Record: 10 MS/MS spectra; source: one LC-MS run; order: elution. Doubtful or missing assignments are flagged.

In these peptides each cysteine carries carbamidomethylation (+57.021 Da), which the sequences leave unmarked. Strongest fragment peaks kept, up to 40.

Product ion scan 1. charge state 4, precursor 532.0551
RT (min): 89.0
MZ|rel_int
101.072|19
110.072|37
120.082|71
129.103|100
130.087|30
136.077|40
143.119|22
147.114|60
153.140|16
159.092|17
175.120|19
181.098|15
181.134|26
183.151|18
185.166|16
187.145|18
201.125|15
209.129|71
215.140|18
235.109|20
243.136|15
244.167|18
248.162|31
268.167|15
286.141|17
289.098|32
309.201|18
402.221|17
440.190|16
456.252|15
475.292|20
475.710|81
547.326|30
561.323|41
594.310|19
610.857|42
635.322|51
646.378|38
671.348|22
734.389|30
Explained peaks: 147.11 y1, 248.16 y2, 475.29 y5, 635.32 y6, 734.39 y7, 456.25 b8^2, 561.32 b10^2, 610.86 b11^2, 646.38 b12^2, 129.10 y1-H2O, 130.09 y1-NH3, 201.13 y4-NH3^2, 289.10 internal CGA
Best hit: KLTAERPDPIVAVVCGAVTK via the M+1 peak (fairly confident)
Taxon: Candida albicans

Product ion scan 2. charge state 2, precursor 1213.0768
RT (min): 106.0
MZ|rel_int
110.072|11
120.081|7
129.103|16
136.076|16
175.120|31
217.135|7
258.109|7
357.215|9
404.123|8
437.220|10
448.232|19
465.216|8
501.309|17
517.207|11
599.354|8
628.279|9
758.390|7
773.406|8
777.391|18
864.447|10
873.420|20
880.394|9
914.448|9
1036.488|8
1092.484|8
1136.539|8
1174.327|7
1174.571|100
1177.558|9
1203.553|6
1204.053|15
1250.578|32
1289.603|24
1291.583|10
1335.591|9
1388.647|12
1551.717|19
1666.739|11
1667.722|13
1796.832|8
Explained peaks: 175.12 y1, 448.23 y3, 777.39 y6, 914.45 y7, 1174.57 y9, 1289.60 y10, 1388.65 y11, 1551.72 y12, 1666.74 y13, 357.22 b3, 758.39 b6, 873.42 b7, 1036.49 b8, 1250.58 b10, 628.28 b5-NH3, 1203.55 prec-H2O^2, 1204.05 prec-NH3^2, 404.12 internal DCQ, 517.21 internal LDCQ, 110.07 imm. H, 136.08 imm. Y
Best hit: KLDCQLDYVDPYHSIESWR via the M+1 peak (confident)
Taxon: Candida albicans

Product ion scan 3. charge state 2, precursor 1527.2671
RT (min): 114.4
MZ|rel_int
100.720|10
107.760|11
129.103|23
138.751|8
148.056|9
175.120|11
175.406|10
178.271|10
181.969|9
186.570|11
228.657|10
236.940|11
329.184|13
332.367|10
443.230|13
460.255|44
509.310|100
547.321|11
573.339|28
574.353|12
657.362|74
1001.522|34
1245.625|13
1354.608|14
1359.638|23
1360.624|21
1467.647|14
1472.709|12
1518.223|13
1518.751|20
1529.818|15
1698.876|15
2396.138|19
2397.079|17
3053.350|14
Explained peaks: 460.26 y4, 573.34 y5, 1001.52 y9, 1359.64 y12, 1472.71 y13, 1698.88 y15, 2396.14 y22, 657.36 b6, 1354.61 b13, 129.10 y1-H2O, 329.18 y3-NH3, 443.23 y4-NH3, 1518.22 prec-NH3^2
Best hit: KLSVNDPNANDADILINEDGEEIINQAK via the M+1 peak (fairly confident)
Taxon: Candida albicans

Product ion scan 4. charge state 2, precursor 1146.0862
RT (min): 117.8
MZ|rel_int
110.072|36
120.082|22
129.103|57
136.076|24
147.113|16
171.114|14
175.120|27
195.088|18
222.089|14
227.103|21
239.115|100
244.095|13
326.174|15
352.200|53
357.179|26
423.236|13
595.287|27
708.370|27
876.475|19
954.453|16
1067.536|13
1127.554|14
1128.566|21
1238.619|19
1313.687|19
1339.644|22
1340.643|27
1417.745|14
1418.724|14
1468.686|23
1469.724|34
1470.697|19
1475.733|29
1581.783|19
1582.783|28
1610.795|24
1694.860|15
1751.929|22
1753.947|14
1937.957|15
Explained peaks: 175.12 y1, 423.24 y3, 1238.62 y10, 1339.64 y11, 1468.69 y12, 1581.78 y13, 1694.86 y14, 1937.96 y16, 239.12 b2, 352.20 b3, 595.29 b5, 708.37 b6, 244.10 internal QD, 357.18 internal LQD, 110.07 imm. H, 120.08 imm. F, 136.08 imm. Y, 1340.64 y11 isotope, 1582.78 y13 isotope
Best hit: THLQDLIETTALTHYETFR via the M+2 peak (confident)
Taxon: Candida albicans

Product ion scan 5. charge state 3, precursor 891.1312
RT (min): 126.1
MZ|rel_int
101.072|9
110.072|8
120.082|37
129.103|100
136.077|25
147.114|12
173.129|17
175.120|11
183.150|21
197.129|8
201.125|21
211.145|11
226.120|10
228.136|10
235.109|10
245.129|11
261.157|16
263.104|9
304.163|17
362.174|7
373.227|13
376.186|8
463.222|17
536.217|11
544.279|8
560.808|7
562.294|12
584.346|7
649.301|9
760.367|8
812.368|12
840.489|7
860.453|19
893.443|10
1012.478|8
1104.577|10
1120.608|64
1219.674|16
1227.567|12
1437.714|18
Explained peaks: 147.11 y1, 261.16 y2, 376.19 y3, 536.22 y4, 649.30 y5, 812.37 y6, 463.22 y7^2, 1012.48 y8, 1227.57 y10, 1437.71 y12, 584.35 b5, 860.45 b7, 1104.58 b9, 129.10 y1-H2O, 544.28 b9-NH3^2, 373.23 internal PFK, 120.08 imm. F, 136.08 imm. Y
Best hit: KLNIDFEPFKPINTSLYLCDNK via the M+2 peak (confident)
Taxon: Candida albicans

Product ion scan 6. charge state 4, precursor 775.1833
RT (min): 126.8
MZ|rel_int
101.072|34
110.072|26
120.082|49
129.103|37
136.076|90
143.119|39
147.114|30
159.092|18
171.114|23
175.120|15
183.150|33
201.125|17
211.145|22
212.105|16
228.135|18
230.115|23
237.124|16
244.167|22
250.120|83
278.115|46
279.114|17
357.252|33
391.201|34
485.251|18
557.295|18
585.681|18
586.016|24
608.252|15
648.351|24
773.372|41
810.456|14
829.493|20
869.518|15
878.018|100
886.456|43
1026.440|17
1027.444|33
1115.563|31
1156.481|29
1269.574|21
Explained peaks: 147.11 y1, 357.25 y3, 228.14 y6^3, 810.46 y7, 829.49 y15^2, 878.02 y16^2, 585.68 y16^3, 557.30 b5, 773.37 b7, 886.46 b8, 1115.56 b10, 129.10 y1-H2O, 485.25 b9-H2O^2, 101.07 imm. Q, 110.07 imm. H, 586.02 y16^3 isotope
Best hit: KAEEVSEITQLNPPISPLQIVQSHTPLK via the M+1 peak (fairly confident)
Taxon: Candida albicans

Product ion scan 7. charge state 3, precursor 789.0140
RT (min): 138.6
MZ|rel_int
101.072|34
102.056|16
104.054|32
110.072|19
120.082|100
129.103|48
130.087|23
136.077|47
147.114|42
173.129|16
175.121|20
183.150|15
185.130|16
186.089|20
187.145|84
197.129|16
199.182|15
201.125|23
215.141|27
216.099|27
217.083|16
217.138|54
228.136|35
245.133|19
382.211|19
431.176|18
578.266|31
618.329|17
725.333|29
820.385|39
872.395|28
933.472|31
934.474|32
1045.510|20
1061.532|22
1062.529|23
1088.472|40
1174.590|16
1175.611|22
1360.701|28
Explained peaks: 147.11 y1, 578.27 y5, 725.33 y6, 872.40 y7, 1088.47 y9, 245.13 b2, 129.10 y1-H2O, 130.09 y1-NH3, 217.14 a2, 101.07 imm. Q, 102.06 imm. E, 104.05 imm. M, 120.08 imm. F
Best hit: MLNDSDNAQSSISEFFGNMEK via the M+1 peak (fairly confident)
Taxon: Candida albicans

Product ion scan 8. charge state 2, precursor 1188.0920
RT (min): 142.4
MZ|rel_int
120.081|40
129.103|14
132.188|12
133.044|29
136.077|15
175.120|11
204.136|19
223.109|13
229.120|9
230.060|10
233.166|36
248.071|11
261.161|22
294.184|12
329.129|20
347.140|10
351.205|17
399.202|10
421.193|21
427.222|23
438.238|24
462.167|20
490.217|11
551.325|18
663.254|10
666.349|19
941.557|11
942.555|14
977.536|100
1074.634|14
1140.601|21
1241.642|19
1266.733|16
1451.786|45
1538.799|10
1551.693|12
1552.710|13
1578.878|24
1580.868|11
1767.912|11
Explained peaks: 204.14 y2, 351.21 y3, 438.24 y4, 551.33 y5, 666.35 y6, 977.54 y9, 1140.60 y10, 1241.64 y11, 1451.79 y13, 261.16 b2, 421.19 b3, 129.10 y1-H2O, 490.22 b4-H2O, 233.17 a2, 229.12 internal LD, 230.06 internal CS-H2O, 248.07 internal CS, 329.13 internal CSV-H2O, 347.14 internal CSV, 427.22 internal PTLD, 462.17 internal CSVD, 120.08 imm. F, 133.04 imm. C(cam), 136.08 imm. Y
Best hit: FICSVDNSPITYPTLDLSFGK via the M+1 peak (confident)
Taxon: Candida albicans

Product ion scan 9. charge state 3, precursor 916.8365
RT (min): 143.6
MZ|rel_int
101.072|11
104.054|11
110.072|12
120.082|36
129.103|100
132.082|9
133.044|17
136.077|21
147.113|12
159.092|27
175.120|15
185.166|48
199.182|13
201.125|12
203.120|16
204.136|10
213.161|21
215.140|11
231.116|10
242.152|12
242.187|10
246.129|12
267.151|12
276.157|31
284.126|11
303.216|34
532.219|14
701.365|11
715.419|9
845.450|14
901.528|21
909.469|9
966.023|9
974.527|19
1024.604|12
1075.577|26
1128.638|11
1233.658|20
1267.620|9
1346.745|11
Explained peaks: 276.16 y2, 901.53 y9, 1233.66 y13, 1346.75 y14, 199.18 a2, 104.05 imm. M, 133.04 imm. C(cam)
Best hit: LLKPGEIGLTSMCIGSGMGAASILIKE via the M+2 peak (tentative)

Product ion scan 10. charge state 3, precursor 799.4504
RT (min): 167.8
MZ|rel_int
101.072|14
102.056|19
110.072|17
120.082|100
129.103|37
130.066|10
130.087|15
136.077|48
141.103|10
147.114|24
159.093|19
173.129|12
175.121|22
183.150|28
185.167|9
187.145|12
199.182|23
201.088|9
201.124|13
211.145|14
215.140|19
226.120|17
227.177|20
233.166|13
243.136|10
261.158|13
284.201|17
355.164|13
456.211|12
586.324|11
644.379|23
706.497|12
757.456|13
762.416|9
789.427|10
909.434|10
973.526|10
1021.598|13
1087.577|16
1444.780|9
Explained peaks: 175.12 y1, 644.38 y5, 757.46 y6, 973.53 y8, 1087.58 y9, 1444.78 y12, 227.18 b2, 284.20 b3, 199.18 a2, 355.16 internal PQE, 456.21 internal PQET, 101.07 imm. Q, 102.06 imm. E, 120.08 imm. F
Best hit: LIGIVPQETPLFNDTILENIR via the M+1 peak (fairly confident)
Taxon: Candida albicans

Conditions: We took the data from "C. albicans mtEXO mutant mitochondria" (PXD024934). This one is from Candida albicans. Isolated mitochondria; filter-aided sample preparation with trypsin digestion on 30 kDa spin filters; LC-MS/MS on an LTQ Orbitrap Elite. Sample details: material: isolated mitochondria; extract: FASP trypsin digest. Enzymatic digestion was performed using trypsin. Spectra were recorded on LTQ Orbitrap Elite using HCD fragmentation.